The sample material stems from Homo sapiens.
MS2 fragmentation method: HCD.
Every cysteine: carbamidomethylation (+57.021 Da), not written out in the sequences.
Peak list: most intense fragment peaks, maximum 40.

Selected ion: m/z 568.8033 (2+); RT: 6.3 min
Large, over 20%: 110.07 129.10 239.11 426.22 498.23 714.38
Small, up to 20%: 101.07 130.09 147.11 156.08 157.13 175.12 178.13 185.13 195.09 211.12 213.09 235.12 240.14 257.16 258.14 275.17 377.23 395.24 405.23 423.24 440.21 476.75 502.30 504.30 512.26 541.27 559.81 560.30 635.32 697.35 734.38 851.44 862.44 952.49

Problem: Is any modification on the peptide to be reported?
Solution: Nope.

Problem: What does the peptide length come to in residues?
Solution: Residue count: 10.

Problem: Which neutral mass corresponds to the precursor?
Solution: Applying (m/z − 1.00728) × 2 yields 1135.592 Da.

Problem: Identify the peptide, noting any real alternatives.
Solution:
#1 LATHPDVQQK (prob. 0.90)

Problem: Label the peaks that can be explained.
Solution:
714.38,y6+
110.07,immonium H
129.10,y1-H2O+
239.11,int(TH)
426.22,y7++
395.24,a4+
423.24,b4+
185.13,b2+
147.11,y1+
258.14,y2-NH3+
502.30,y4+
862.44,b8+
157.13,a2+
101.07,immonium Q
130.09,y1-NH3+
476.75,y8++
211.12,int(TH-CO)
512.26,y9++
440.21,int(PDVQ)
734.38,b7+
697.35,y6-NH3+
635.32,b6+
275.17,y2+
405.23,b4-H2O+
257.16,y2-H2O+
213.09,int(PD)
952.49,y8+
851.44,y7+
235.12,int(HP)
559.81,p-H2O++

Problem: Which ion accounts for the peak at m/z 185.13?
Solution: m/z 185.13 corresponds to b2+, i.e. the first 2 residues (LA), charge 1+.

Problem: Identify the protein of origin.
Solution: Cytochrome P450 3A4 (CYP3A4, P08684), residues 321 to 330 (other genes whose proteins hold it: 3).

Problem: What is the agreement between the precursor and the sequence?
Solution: The expected m/z is 568.8066, making the error -5.7 ppm.

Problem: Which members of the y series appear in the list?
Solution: y1, y2, y4, y6, y7, y8 and y9.